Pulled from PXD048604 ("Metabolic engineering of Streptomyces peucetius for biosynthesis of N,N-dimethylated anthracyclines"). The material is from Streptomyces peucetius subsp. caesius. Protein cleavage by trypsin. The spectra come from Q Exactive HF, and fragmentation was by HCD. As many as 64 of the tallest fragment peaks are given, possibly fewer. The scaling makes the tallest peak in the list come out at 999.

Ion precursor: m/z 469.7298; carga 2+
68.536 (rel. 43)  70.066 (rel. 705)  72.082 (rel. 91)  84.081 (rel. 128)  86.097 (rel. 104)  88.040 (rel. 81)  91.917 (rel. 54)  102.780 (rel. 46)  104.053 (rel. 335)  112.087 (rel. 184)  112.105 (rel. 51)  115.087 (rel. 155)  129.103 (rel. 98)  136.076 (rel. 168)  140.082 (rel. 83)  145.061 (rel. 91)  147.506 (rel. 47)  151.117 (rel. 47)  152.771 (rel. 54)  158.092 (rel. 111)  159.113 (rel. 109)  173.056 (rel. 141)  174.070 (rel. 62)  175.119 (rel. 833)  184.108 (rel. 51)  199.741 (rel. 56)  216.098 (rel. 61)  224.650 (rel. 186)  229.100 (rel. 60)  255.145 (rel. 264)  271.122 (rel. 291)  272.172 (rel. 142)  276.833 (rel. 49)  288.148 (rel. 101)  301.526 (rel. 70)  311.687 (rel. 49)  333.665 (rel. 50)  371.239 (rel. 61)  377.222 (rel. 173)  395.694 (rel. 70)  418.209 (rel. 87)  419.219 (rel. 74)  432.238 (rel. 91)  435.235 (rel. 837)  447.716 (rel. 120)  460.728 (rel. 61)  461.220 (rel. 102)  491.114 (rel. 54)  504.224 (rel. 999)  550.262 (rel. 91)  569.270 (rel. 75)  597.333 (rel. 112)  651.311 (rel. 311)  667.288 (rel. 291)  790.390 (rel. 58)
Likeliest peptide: MRTDYPR
Estimated probability: 0.99
Bonds covered: 5 of 6
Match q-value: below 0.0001
Measured neutral mass: 937.445 Da
Identified fragments: 70.066: immonium P, 88.040: immonium D, 104.053: immonium M, 112.087: immonium R-NH3, 136.076: immonium Y, 158.092: y1-NH3, 175.119: y1, 255.145: y2-NH3, 271.122: b2-NH3, 272.172: y2, 288.148: b2, 395.694: y6-NH3(2+), 418.209: y3-NH3, 435.235: y3, 460.728: precursor-H2O(2+), 461.220: precursor-NH3(2+), 504.224: b4, 550.262: y4, 651.311: y5, 667.288: b5, 790.390: y6-NH3